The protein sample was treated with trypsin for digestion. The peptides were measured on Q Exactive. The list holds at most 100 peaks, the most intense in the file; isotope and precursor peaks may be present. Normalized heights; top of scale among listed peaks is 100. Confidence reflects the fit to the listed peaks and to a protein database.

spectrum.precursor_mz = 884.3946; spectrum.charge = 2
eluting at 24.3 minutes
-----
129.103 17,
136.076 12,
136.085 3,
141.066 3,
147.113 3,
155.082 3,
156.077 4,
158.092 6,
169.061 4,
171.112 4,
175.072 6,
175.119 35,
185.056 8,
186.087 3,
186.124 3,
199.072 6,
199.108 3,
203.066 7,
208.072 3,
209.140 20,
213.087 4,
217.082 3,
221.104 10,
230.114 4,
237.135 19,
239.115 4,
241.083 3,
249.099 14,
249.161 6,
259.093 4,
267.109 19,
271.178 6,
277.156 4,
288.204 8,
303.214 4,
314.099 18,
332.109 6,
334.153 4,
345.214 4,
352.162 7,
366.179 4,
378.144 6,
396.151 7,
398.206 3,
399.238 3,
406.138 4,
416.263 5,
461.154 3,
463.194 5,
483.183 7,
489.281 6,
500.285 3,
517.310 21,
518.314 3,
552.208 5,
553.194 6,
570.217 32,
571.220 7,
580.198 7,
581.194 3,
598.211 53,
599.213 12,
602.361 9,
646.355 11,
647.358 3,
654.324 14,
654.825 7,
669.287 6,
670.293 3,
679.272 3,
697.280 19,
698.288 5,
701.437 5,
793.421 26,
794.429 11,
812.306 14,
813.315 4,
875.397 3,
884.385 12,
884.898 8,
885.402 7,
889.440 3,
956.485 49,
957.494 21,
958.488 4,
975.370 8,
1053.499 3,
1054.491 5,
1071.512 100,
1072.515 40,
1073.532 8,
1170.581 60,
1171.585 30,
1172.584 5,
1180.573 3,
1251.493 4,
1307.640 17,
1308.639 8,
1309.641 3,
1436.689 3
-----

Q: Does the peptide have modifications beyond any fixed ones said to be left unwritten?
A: No, nothing to report.

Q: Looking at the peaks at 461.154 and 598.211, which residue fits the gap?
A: For a gap of 137.057, the match is histidine (H), with residue mass 137.059.

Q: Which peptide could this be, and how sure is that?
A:
1) DSEEHVDYFETQLR: 99%

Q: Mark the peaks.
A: 136.08 immonium Y; 158.09 y1-NH3; 175.07 a2; 175.12 y1; 185.06 b2-H2O; 199.07 internal SE-H2O; 203.07 b2; 209.14 internal HV-CO; 217.08 internal SE; 230.11 internal TQ; 237.14 internal HV; 239.12 internal EH-CO; 241.08 internal EE-H2O; 249.10 internal EH-H2O; 259.09 internal EE; 267.11 internal EH; 271.18 y2-NH3; 288.20 y2; 314.10 b3-H2O; 332.11 b3; 352.16 internal HVD; 366.18 internal EHV; 378.14 internal EEH-H2O; 396.15 internal EEH; 399.24 y3-NH3; 416.26 y3; 461.15 b4; 483.18 internal SEEH; 500.29 y4-NH3; 517.31 y4; 518.31 y4 iso1; 570.22 a5; 571.22 a5 iso1; 580.20 b5-H2O; 598.21 b5; 599.21 b5 iso1; 646.36 y5; 647.36 y5 iso1; 654.32 y10++; 654.83 y10++ iso1; 669.29 a6; 670.29 a6 iso1; 679.27 b6-H2O; 697.28 b6; 698.29 b6 iso1; 793.42 y6; 794.43 y6 iso1; 812.31 b7; 813.32 b7 iso1; 875.40 prec-H2O++; 956.49 y7; 957.49 y7 iso1; 975.37 b8; 1053.50 y8-H2O; 1054.49 y8-NH3; 1071.51 y8; 1072.52 y8 iso1; 1170.58 y9; 1171.59 y9 iso1; 1172.58 y9 iso2; 1251.49 b10; 1307.64 y10; 1308.64 y10 iso1; 1309.64 y10 iso2; 1436.69 y11

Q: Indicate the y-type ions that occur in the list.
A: y1, y2, y3, y4, y5, y6, y7, y8, y9, y10 and y11.

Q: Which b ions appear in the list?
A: b2, b3, b4, b5, b6, b7, b8 and b10.

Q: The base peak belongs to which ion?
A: m/z 1071.512 = y8; the last 8 residues (DYFETQLR), charge 1+.

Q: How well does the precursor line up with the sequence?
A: Taking 884.3947 as the calculated m/z, the error equals -0.1 ppm.